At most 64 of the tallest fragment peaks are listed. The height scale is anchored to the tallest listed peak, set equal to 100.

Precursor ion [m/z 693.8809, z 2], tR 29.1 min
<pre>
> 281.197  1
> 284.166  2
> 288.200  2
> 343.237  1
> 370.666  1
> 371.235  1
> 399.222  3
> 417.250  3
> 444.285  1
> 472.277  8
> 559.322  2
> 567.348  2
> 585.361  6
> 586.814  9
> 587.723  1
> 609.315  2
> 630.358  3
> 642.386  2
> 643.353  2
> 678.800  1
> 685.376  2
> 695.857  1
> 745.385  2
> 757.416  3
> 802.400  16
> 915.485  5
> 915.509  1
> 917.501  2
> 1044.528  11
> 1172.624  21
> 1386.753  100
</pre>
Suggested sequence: TLKELGDAAAELR [almost certain, 99%]
Formula: C59H103N17O21
Source protein: ABC membrane transporter, periplasmic component (CCNA_02405, A0A0H3C9P7)
Residues: 231-243
Species: Caulobacter vibrioides
Observed mass: 1385.747 Da
Order not fixed by the main ion series: L12-R13
Interpreted peaks: y2 = 288.200; y3 = 417.250; y5 = 559.322; y6 = 630.358; y7 = 745.385; y8 = 802.400; y9 = 915.485; y10 = 1044.528; y11 = 1172.624; y11(2+) = 586.814; y12(2+) = 643.353; b3 = 343.237; b4 = 472.277; b5 = 585.361; b6 = 642.386; b7 = 757.416; b5-H2O = 567.348; a4 = 444.285; precursor-NH3(2+) = 685.376; precursor = 1386.753

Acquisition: organism=Caulobacter vibrioides NA1000. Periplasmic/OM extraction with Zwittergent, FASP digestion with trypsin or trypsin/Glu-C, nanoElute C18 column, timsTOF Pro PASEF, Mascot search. The sample: strain: NA1000; medium: PYE. The enzyme used for digestion was trypsin. Spectra were acquired on timsTOF Pro.